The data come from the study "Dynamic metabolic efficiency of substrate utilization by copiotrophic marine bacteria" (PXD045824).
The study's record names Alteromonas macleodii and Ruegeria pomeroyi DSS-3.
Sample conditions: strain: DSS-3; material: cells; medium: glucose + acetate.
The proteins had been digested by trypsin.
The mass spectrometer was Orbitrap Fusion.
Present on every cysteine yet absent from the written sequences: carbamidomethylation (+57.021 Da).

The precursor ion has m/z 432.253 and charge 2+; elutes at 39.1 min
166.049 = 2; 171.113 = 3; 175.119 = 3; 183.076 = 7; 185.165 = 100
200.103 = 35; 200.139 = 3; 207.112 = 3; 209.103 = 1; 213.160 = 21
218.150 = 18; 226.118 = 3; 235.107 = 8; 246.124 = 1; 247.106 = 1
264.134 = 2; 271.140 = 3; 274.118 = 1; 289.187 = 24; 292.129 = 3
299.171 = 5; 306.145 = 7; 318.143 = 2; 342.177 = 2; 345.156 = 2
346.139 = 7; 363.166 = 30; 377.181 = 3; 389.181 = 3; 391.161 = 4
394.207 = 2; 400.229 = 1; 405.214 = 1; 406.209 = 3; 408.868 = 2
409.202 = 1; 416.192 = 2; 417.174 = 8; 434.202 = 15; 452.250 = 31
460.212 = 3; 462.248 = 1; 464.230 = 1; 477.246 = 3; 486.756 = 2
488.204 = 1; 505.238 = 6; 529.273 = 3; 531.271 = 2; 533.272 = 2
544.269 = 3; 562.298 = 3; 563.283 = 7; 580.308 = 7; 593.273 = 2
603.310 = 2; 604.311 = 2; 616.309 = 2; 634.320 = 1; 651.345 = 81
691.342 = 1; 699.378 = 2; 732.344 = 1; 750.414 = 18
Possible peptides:
1. LVAQYAAK (near certain, 99%)
Elemental formula: C40H66N10O11; Theoretical neutral mass: 862.4913 Da; Matched intensity: 80%; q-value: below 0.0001; Species: Ruegeria pomeroyi; Measured neutral mass: 862.491 Da
Peaks accounted for:
  185.165 a2
  651.345 y6
  200.103 AQ internal
  452.250 y4
  363.166 AQY internal
  289.187 y3
  213.160 b2
  750.414 y7
  218.150 y2
  434.202 AQYA internal
  235.107 YA internal
  563.283 y5-NH3
  580.308 y5
  306.145 YAA internal
  299.171 VAQ internal
  200.139 y2-H2O
  171.113 VA internal
  207.112 YA-CO internal
  292.129 QY internal
  699.378 b7-H2O
  264.134 QY-CO internal
  634.320 y6-NH3